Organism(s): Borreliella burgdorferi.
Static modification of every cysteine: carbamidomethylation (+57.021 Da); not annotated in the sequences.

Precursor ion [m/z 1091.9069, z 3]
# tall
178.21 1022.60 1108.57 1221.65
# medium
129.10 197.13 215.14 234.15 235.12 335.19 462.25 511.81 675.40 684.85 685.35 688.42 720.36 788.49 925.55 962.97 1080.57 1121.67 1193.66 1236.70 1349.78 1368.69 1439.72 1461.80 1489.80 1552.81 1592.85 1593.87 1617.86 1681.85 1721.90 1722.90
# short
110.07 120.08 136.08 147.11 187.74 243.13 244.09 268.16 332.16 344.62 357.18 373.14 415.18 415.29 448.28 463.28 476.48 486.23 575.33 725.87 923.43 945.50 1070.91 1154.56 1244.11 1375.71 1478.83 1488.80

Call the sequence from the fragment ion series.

The 3+ precursor at m/z 1091.9069 corresponds to a neutral mass of 3272.699 Da.

y fragments, read from the C-terminus, starting with one water and one proton (19.018):
y1 147.11: +128.09 = K
y2 234.15: +87.04 = S
y3 335.19: +101.04 = T
y4 448.28: +113.09 = L/I
y6 675.40: +227.12 = maybe A + R, or L/I + N, or Q + V; order not shown
y7 788.49: +113.09 = L/I
y8 925.55: +137.06 = H
y9 1022.60: +97.05 = P
y10 1121.67: +99.07 = V
y11 1236.70: +115.03 = D
y12 1349.78: +113.08 = L/I
y13 1478.83: +129.05 = E
y14 1592.85: +114.02 = N
y15 1721.90: +129.05 = E
From: last y ion; to: whole peptide (MH+); difference: 1551.81 = an unassigned stretch

b fragments, read from the N-terminus, starting with one proton (1.007):
b2 215.14: +214.13 = maybe L/I + T; order not shown
b? 945.50: +730.36 = an unassigned stretch
b? 1108.57: +163.07 = Y
b? 1221.65: +113.08 = L/I
b? 1368.69: +147.04 = M(+15.99)
b? 1439.72: +71.03 = A
b? 1552.81: +113.09 = L/I
b? 1681.85: +129.04 = E

These singly charged ions give only part of the sequence: (214.13 Da)(730.36 Da)YLM[Oxidation]ALENELDVPHL(227.12 Da)LTSK. Each L may be isoleucine.

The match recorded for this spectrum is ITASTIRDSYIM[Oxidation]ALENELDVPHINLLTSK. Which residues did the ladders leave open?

214.13 Da is IT, whose residues add up to 214.132.
730.36 Da is ASTIRDS, whose residues add up to 730.361.
227.12 Da is NL, whose residues add up to 227.127.
The whole peptide comes to 3272.696 Da, against 3272.699 measured.

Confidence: 99%
Marked peaks: 110.07 imm H, 129.10 y1-H2O, 136.08 imm Y, 147.11 y1, 197.13 b2-H2O, 215.14 b2, 234.15 y2, 235.12 int(PH), 243.13 int(LE), 244.09 int(EN), 268.16 b3-H2O, 332.16 int(IM[Oxidation]A), 335.19 y3, 357.18 int(LEN), 373.14 int(ENE), 448.28 y4, 462.25 int(PHIN), 463.28 y8++, 486.23 int(LENE), 511.81 y9++, 575.33 int(PHINL), 675.40 y6, 684.85 b12++, 685.35 b12++ isotope, 688.42 int(PHINLL), 720.36 b13++, 788.49 y7, 925.55 y8, 945.50 b9, 962.97 b17++, 1022.60 y9, 1080.57 a10, 1108.57 b10, 1121.67 y10, 1193.66 a11, 1221.65 b11, 1236.70 y11, 1349.78 y12, 1368.69 b12, 1375.71 b13-CH4SO, 1439.72 b13, 1461.80 y13-NH3, 1478.83 y13, 1488.80 b14-CH4SO, 1489.80 b14-CH4SO isotope, 1552.81 b14, 1592.85 y14, 1593.87 y14 isotope, 1617.86 b15-CH4SO, 1681.85 b15, 1721.90 y15, 1722.90 y15 isotope